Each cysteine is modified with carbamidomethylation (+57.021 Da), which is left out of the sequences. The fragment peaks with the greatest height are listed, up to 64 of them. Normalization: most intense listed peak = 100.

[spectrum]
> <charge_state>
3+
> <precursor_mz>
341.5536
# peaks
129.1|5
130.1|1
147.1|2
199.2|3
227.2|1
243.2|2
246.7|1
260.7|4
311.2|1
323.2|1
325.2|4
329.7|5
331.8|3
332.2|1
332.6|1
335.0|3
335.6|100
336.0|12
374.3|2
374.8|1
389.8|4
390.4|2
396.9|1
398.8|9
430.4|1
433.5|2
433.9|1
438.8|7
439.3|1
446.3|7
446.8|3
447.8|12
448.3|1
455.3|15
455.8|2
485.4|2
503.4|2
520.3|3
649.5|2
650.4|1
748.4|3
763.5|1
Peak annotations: [(129.1, "y1-H2O"), (199.2, "a2"), (325.2, "b5^2"), (335.6, "precursor-H2O^3"), (374.3, "y3"), (389.8, "y6-H2O^2"), (398.8, "y6^2"), (438.8, "b7^2"), (446.3, "y7-H2O^2"), (455.3, "y7^2"), (485.4, "y4-H2O"), (503.4, "y4"), (520.3, "b4"), (748.4, "b6")]
Top hit: IIRHEVKK
Estimated probability: 99%
Modifications: none
Theoretical neutral mass: 1021.6396 Da
Bonds covered: 6 of 7
Precursor neutral mass: 1021.639 Da

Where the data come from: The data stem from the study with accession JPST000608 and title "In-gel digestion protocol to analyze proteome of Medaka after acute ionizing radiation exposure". Proteins were subjected to digestion with trypsin. Expect fragment mass errors of up to 0.5 m/z.